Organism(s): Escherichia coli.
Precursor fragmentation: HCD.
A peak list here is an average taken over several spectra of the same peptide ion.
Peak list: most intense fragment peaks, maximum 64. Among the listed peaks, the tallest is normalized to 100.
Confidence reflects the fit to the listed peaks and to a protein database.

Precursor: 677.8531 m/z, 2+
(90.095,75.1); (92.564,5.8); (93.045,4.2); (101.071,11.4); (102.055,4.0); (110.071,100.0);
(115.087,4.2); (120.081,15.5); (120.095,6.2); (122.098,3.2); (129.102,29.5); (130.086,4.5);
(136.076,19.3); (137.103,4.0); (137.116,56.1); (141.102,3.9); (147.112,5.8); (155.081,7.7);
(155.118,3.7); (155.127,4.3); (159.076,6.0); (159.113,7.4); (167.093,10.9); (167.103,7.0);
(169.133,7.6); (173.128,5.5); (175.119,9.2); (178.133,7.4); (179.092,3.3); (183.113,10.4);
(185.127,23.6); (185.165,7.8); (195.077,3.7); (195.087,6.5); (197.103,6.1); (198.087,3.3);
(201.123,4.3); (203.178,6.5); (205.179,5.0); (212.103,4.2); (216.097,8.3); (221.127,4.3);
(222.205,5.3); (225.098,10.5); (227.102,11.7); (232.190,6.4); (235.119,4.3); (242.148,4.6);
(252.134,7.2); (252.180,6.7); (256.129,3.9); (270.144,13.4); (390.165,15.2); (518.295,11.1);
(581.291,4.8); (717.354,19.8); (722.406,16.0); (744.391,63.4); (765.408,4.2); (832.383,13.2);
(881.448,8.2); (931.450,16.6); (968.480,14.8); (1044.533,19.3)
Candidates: {"LSSVSHPEYIGR[+10.0083]": "confident, 99%"}
Calculated monoisotopic mass: 1353.6916 Da
Bond coverage: 7 of 11
Taxon: Escherichia coli
Stretches of unproven order: L1-S2, S3-V4, P7-E8, Y9-I10
Fragment ions:
(90.095,75.1) ?; (92.564,5.8) ?; (93.045,4.2) ?; (101.071,11.4) ?; (102.055,4.0) Imm-E; (110.071,100.0) Imm-H;
(115.087,4.2) ?; (120.081,15.5) ?; (120.095,6.2) ?; (122.098,3.2) ?; (129.102,29.5) ?; (130.086,4.5) ?;
(136.076,19.3) Imm-Y; (137.103,4.0) ?; (137.116,56.1) ?; (141.102,3.9) ?; (147.112,5.8) ?; (155.081,7.7) ?;
(155.118,3.7) ?; (155.127,4.3) ?; (159.076,6.0) ?; (159.113,7.4) ?; (167.093,10.9) ?; (167.103,7.0) ?;
(169.133,7.6) ?; (173.128,5.5) a2; (175.119,9.2) ?; (178.133,7.4) ?; (179.092,3.3) ?; (183.113,10.4) b2-H2O;
(185.127,23.6) y1; (185.165,7.8) ?; (195.077,3.7) ?; (195.087,6.5) ?; (197.103,6.1) ?; (198.087,3.3) ?;
(201.123,4.3) b2; (203.178,6.5) ?; (205.179,5.0) ?; (212.103,4.2) ?; (216.097,8.3) ?; (221.127,4.3) ?;
(222.205,5.3) ?; (225.098,10.5) ?; (227.102,11.7) ?; (232.190,6.4) ?; (235.119,4.3) ?; (242.148,4.6) y2;
(252.134,7.2) ?; (252.180,6.7) ?; (256.129,3.9) ?; (270.144,13.4) b3-H2O; (390.165,15.2) internal-PEY; (518.295,11.1) y4;
(581.291,4.8) ?; (717.354,19.8) ?; (722.406,16.0) ?; (744.391,63.4) y6; (765.408,4.2) ?; (832.383,13.2) ?;
(881.448,8.2) y7; (931.450,16.6) ?; (968.480,14.8) y8; (1044.533,19.3) ?